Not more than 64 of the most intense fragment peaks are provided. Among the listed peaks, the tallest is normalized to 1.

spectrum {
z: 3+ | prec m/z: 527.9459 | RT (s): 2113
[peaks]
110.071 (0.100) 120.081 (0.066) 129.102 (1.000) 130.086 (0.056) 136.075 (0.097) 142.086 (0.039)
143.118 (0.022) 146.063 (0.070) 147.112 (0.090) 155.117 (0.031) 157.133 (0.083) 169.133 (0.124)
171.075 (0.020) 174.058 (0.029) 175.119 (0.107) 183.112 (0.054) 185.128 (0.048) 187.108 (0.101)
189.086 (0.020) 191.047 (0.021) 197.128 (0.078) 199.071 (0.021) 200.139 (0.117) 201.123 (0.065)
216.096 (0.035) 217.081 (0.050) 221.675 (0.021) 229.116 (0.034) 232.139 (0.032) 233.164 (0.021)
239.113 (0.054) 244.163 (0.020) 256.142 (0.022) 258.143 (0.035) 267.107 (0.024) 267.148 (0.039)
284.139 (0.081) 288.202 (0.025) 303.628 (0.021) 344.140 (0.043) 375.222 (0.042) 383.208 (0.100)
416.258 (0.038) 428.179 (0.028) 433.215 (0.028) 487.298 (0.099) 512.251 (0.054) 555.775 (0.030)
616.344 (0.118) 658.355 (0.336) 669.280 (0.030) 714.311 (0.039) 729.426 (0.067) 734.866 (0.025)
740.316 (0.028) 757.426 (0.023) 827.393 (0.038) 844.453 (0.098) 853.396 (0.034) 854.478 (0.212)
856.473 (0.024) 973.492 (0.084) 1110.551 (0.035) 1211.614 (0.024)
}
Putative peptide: IAK[Carboxymethyl]THEDIEAQIR (75%)
Precursor neutral mass: 1580.816 Da
Peak assignments: 110.071 is immonium H, 157.133 is a2, 175.119 is y1, 185.128 is b2, 288.202 is y2, 416.258 is y3, 487.298 is y4, 555.775 is y9^2, 616.344 is y5, 729.426 is y6, 734.866 is y12^2, 844.453 is y7, 853.396 is b7, 973.492 is y8, 1110.551 is y9, 1211.614 is y10

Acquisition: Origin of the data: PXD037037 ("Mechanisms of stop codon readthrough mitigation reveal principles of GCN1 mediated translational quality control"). Species in the dataset: Caenorhabditis elegans and Homo sapiens. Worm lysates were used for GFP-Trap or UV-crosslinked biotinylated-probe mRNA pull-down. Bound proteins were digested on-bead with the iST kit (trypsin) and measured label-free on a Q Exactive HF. The digestion used trypsin. Mass spectrometer: Q Exactive HF. Fragmentation method: HCD.